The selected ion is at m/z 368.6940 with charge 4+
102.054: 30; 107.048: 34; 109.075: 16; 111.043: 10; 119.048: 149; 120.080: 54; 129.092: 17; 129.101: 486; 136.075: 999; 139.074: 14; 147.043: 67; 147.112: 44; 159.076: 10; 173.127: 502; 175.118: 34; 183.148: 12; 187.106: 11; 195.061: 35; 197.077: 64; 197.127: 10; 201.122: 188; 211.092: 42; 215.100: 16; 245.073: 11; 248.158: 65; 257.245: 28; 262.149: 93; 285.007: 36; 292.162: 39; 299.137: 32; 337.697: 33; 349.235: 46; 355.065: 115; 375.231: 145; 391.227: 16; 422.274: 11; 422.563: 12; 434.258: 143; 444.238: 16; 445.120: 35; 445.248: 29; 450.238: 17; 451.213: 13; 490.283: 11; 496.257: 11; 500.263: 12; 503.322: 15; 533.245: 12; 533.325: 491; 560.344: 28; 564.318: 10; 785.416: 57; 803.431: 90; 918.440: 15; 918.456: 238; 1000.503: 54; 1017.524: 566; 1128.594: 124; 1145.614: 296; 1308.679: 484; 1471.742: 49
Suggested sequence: YYKVDENGKISR (confidence 0.99)
Modified residues: none; Precursor error: +0.1 ppm; Matched intensity: 66%; Bonds covered: 11 of 11; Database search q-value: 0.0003; Measured neutral mass: 1470.747 Da; Order not shown by the fragments: none
Fragment ions:
102.054 → Imm-E
136.075 → Imm-Y
173.127 → internal IS-CO
175.118 → y(1)
187.106 → internal VD-CO
201.122 → internal IS
215.100 → internal VD
245.073 → internal DE
262.149 → y(2)
292.162 → internal YK
299.137 → a(2)
337.697 → y(6)^2
375.231 → y(3)
391.227 → internal YKV
451.213 → y(8)-NH3^2
500.263 → y(9)-H2O^2
503.322 → y(4)
560.344 → y(5)
785.416 → y(7)-H2O
803.431 → y(7)
918.456 → y(8)
1000.503 → y(9)-NH3
1017.524 → y(9)
1128.594 → y(10)-NH3
1145.614 → y(10)
1308.679 → y(11)
1471.742 → parent

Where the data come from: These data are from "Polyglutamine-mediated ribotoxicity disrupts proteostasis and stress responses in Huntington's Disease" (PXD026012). Species in the dataset: Homo sapiens and Mus musculus. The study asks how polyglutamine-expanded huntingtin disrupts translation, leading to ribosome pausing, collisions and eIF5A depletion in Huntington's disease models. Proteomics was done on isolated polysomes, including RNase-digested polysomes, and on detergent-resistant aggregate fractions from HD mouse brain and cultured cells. Sample details: method: HCD, Orbitrap MS/MS peak list (MaxQuant). Digestion was done with trypsin. Note that fragments of known charge are reported as if singly charged.